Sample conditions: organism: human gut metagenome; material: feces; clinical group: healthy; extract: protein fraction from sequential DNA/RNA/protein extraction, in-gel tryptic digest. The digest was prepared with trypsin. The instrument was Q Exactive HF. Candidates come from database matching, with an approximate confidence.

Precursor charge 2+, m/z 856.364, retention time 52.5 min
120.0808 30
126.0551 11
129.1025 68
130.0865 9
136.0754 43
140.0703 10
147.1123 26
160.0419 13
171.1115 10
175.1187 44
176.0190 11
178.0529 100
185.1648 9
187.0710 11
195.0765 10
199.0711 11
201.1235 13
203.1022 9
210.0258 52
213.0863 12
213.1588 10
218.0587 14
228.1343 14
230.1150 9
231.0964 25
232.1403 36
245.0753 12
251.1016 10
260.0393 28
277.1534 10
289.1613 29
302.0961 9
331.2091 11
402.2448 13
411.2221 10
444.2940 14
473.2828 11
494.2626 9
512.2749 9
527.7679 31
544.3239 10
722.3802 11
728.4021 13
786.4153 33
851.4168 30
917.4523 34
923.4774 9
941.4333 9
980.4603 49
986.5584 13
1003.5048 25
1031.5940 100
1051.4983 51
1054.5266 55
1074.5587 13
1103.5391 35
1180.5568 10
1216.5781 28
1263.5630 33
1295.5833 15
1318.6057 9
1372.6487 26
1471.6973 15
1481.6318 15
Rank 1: ETGEDEAEEYDIVGR 0.90
Modifications: none | Formula: C70H106N18O32 | Calculated mass: 1710.7221 Da | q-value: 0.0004 | Measured neutral mass: 1710.713 Da
Assignments:
immonium Y 136.0754
y1 175.1187
a2 203.1022
b2-H2O 213.0863
b2 231.0964
y2 232.1403
internal GED 302.0961
y3 331.2091
y4 444.2940
y6 722.3802
y7 851.4168
y8 980.4603
y9 1051.4983
y10 1180.5568
y11 1295.5833
y13 1481.6318